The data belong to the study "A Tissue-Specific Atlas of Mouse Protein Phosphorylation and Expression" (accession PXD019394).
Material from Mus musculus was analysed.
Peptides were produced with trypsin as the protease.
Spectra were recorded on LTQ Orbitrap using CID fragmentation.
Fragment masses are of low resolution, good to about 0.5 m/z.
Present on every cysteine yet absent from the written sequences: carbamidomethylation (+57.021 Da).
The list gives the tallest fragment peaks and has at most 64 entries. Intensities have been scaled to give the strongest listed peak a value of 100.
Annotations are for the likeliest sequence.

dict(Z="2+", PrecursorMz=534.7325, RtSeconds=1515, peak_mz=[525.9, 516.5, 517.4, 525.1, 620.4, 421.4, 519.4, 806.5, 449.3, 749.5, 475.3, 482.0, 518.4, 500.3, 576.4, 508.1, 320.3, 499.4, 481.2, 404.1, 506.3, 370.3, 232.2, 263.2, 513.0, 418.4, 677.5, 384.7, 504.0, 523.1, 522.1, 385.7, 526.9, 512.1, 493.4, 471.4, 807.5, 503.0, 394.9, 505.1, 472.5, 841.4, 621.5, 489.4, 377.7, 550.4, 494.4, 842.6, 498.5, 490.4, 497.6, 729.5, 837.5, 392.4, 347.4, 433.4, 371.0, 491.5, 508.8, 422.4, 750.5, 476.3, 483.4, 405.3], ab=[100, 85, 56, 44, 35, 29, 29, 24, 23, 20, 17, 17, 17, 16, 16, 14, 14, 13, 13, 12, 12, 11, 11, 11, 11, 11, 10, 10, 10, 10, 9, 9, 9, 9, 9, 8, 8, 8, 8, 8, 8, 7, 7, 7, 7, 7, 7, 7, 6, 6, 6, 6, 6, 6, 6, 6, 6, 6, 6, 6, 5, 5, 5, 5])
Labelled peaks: none made
Putative peptide: no reliable match